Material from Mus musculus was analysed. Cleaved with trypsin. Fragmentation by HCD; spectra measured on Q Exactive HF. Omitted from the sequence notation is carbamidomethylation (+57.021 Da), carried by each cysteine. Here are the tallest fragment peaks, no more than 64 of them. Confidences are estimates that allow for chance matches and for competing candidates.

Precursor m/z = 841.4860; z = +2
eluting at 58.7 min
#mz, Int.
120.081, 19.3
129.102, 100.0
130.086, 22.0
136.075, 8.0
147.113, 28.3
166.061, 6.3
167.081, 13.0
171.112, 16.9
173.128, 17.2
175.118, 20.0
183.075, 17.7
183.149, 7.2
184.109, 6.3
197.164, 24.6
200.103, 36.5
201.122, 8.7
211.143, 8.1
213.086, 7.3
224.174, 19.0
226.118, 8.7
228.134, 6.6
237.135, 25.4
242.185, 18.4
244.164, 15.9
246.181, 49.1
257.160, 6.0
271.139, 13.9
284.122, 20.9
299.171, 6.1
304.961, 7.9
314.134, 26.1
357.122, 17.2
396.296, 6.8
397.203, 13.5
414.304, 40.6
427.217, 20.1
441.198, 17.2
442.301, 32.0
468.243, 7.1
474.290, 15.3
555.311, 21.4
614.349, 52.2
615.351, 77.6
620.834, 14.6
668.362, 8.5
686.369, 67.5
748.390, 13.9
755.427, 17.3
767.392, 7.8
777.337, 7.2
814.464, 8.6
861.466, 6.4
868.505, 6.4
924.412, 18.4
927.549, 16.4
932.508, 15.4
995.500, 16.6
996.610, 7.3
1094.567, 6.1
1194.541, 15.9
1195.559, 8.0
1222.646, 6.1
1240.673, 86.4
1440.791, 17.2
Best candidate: KLSLPTDLKPDLDVK (prob. 99%)
Modifications: none | Chemical formula: C76H132N18O24 | Calculated monoisotopic mass: 1680.9662 Da | Mass error: -5.2 ppm | Share of listed intensity explained: 51% | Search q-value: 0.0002 | Organism: Mus musculus
Fragment matches: 129.102 [y1-18], 130.086 [y1-17], 147.113 [y1], 224.174 [b2-18], 242.185 [b2], 246.181 [y2], 314.134 [int PTD], 414.304 [a4], 427.217 [int LPTD], 441.198 [int PDLD], 442.301 [b4], 474.290 [y4], 555.311 [int PTDLK], 620.834 [y11^2+], 668.362 [y6-18], 686.369 [y6], 755.427 [b7], 814.464 [y7], 868.505 [b8], 927.549 [y8], 996.610 [b9], 1240.673 [y11], 1440.791 [y13]